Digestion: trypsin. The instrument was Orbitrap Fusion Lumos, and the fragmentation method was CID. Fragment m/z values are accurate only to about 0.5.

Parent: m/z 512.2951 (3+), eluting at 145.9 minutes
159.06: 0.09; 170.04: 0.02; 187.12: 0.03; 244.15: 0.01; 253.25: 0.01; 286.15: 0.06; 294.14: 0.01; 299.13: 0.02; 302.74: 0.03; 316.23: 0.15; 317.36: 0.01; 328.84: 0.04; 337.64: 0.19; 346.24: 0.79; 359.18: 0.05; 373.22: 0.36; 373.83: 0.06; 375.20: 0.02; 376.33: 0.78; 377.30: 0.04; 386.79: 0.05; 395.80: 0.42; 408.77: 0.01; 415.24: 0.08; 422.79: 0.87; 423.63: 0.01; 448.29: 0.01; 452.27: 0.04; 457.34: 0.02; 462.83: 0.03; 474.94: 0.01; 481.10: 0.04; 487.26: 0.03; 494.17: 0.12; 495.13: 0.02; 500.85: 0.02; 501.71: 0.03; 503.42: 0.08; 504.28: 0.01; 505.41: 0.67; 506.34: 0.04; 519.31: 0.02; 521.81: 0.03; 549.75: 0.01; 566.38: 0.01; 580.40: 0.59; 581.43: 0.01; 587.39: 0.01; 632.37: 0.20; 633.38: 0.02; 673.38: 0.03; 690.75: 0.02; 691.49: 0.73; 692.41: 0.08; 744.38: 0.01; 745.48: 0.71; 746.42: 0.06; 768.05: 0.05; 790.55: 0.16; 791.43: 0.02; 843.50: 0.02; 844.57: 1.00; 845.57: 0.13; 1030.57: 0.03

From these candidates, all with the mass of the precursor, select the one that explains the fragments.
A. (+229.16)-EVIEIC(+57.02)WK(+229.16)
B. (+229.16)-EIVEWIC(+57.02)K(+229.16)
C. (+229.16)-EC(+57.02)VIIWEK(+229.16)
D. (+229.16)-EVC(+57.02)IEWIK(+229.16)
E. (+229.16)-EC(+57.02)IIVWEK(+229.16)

(E)
Matched b and y ions stand at 2 for A, 2 for B, 9 for C, 2 for D and 14 for E.

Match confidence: 0.99
Fragment annotation: Imm-W = 159.06, y3^2+ = 346.24, b4^2+ = 373.22, y1 = 376.33, y1 isotope = 377.30, y4-H2O^2+ = 386.79, y4^2+ = 395.80, b5^2+ = 422.79, y5^2+ = 452.27, y2 = 505.41, y2 isotope = 506.34, b7^2+ = 580.40, b3 = 632.37, b3 isotope = 633.38, y3-H2O = 673.38, y3 = 691.49, y3 isotope = 692.41, b4 = 745.48, b4 isotope = 746.42, y4 = 790.55, y4 isotope = 791.43, b5 = 844.57, b5 isotope = 845.57, b6 = 1030.57